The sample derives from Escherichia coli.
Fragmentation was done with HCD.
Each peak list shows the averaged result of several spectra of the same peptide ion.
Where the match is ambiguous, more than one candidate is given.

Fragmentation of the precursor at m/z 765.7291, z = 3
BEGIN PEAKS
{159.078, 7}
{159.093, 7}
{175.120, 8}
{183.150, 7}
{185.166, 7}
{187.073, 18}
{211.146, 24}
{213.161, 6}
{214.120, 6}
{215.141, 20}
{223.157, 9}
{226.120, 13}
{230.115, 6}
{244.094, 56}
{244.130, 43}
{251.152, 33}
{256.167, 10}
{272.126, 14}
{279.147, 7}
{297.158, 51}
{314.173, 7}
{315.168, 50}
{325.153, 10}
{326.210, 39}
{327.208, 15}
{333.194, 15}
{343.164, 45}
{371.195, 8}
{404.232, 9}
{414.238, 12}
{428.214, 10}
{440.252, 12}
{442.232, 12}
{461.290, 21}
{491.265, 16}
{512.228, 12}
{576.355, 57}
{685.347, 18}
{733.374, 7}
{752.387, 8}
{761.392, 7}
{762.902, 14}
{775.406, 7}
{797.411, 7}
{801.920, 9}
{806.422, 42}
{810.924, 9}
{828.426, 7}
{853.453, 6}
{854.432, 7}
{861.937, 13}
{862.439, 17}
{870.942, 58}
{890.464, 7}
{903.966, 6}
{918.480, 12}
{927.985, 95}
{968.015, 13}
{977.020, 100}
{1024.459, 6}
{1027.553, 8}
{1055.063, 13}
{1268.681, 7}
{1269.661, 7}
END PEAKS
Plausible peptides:
1. ADGVVLESGGRLDVLEGHSAWK (almost certain)
Mods: none
Elemental formula: C100H159N29O33
Stretches of unproven order: A1-D2, G9-D13, V14-E16, G17-H18, W21-K22
Fragment matches:
y2	333.194
y3	404.232
y4	491.265
y6	685.347
y14²⁺	762.902
y15²⁺	806.422
y16²⁺	870.942
y18²⁺	977.020
y20²⁺	1055.063
b2	187.073
b3	244.094
b4	343.164
b5	442.232
b13	1269.661
y16-H2O²⁺	861.937
y17-H2O²⁺	918.480
y18-H2O²⁺	968.015
b4-H2O	325.153
b16-NH3²⁺	797.411
a2	159.078
a4	315.168
a5	414.238
VL-CO internal	185.166
VL internal	213.161
GVV internal	256.167
DGV internal	272.126
DGVV internal	371.195
immonium W	159.093
y16-H2O²⁺ 13C	862.439